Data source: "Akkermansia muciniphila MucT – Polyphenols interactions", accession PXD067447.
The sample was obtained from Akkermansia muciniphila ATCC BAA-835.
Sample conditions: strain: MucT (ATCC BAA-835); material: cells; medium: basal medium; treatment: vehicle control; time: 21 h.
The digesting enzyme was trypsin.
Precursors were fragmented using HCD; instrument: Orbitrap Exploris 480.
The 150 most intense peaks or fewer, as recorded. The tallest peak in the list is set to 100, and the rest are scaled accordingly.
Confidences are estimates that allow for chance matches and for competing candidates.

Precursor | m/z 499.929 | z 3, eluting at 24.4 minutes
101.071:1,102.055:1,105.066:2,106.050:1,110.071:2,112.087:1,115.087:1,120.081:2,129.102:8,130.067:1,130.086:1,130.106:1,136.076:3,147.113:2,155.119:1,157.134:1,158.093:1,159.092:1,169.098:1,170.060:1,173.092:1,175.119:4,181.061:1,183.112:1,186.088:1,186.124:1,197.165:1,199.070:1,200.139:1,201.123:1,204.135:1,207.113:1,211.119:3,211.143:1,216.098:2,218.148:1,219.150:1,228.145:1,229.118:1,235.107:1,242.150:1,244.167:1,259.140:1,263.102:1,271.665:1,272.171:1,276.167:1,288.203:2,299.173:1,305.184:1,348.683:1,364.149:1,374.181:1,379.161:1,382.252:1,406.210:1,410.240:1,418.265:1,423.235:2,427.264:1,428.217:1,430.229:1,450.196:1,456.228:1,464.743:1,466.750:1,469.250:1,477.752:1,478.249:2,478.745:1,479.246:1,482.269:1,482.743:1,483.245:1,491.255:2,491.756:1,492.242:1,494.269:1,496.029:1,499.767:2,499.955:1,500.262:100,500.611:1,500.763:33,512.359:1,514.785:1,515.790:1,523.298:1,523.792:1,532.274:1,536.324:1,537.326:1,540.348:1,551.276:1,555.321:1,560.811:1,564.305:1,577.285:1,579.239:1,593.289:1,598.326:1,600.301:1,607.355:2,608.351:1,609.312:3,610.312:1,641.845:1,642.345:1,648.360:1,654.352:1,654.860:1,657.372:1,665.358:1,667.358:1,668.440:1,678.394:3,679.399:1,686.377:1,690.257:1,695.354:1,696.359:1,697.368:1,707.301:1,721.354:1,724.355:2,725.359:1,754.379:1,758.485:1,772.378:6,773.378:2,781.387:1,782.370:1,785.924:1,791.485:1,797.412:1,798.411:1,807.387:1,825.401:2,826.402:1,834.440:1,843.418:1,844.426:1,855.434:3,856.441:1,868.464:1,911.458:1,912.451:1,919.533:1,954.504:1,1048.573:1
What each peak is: Q immonium at 101.071; E immonium at 102.055; F immonium at 120.081; y(1)-H2O+ at 129.102; y(1)-NH3+ at 130.086; y(1)-H2O+ isotope at 130.106; Y immonium at 136.076; y(1)+ at 147.113; b(2)-NH3+ at 199.070; b(2)+ at 216.098; b(3)+ at 379.161; b(4)+ at 450.196; y(10)-H2O++ at 515.790; y(5)+ at 536.324; y(5)+ isotope at 537.326; b(5)+ at 579.239; y(6)+ at 607.355; y(12)++ at 641.845; y(12)++ isotope at 642.345; y(7)+ at 678.394; y(7)+ isotope at 679.399; b(6)+ at 707.301; y(8)+ at 791.485; y(9)+ at 919.533; y(10)+ at 1048.573
Best match: SQYAEQIAAGFGKK
Posterior probability: 0.99
Modified residues: none; Molecular formula: C67H104N18O21; Bonds covered: 9 of 13; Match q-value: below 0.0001; Protein match: Adenosylcobinamide kinase (Amuc_1678, B2UM52); Residues the ladder does not order: S1-Q2, G10-K13